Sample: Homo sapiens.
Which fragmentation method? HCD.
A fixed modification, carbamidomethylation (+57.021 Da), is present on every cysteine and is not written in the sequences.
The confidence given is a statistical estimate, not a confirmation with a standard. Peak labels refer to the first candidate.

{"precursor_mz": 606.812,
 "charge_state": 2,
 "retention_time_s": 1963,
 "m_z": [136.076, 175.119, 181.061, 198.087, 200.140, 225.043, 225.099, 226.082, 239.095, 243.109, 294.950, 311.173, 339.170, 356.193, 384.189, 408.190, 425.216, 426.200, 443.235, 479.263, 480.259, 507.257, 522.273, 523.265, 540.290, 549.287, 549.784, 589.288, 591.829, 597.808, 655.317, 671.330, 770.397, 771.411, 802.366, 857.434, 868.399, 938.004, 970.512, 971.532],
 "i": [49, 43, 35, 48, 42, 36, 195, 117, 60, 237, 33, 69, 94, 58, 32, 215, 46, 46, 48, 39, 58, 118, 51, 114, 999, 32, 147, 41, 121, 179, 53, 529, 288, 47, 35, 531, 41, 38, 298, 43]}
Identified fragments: 175.12: y1, 225.10: b2-H2O, 226.08: b2-NH3, 243.11: b2, 339.17: b3-NH3, 356.19: b3, 425.22: b4-H2O, 426.20: b4-NH3, 443.24: y4, 523.27: y5-NH3, 540.29: y5, 597.81: prec-H2O 2+, 655.32: b6-H2O, 671.33: y6, 770.40: b7, 857.43: y8, 970.51: y9
ID: QNLSVMPPNGR
P(correct): 0.99
Modified residues: none
Chemical formula: C50H85N17O16S
Calculated mass: 1211.6081 Da
Protein match: p53-regulated apoptosis-inducing protein 1 (TP53AIP1, Q9HCN2)
Measured neutral mass: 1211.609 Da